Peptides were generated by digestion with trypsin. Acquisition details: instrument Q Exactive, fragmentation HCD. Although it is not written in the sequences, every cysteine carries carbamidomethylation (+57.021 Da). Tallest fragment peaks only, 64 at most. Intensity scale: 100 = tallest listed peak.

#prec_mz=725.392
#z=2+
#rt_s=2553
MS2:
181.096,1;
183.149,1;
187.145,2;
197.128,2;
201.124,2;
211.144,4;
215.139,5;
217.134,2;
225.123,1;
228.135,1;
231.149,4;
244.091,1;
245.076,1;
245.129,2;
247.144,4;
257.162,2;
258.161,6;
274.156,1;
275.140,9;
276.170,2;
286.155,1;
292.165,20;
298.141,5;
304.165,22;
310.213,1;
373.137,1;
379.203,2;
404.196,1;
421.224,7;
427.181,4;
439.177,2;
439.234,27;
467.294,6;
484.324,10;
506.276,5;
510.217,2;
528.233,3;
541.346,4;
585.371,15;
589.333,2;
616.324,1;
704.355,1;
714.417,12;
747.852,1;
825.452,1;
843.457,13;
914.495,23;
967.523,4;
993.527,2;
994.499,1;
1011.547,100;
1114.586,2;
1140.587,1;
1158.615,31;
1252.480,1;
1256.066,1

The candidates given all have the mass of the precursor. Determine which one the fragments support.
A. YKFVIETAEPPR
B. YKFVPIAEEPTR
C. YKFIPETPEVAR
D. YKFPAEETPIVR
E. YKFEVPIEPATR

Choice D, YKFPAEETPIVR. Matched ions (b and y): 5 for A, 6 for B, 5 for C, 10 for D and 6 for E.

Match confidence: very high, 99%
Fragment annotation:
484.324 → y4
585.371 → y5
714.417 → y6
843.457 → y7
914.495 → y8
1011.547 → y9
506.276 → y9^2
1158.615 → y10
292.165 → b2
439.234 → b3
257.162 → y2-NH3
467.294 → y4-NH3
825.452 → y7-H2O
993.527 → y9-H2O
274.156 → b2-H2O
275.140 → b2-NH3
421.224 → b3-H2O
183.149 → int PI-CO
211.144 → int PI
217.134 → int FP-CO
245.129 → int FP
276.170 → int KF
298.141 → int PAE
310.213 → int PIV
427.181 → int PAEE
528.233 → int PAEET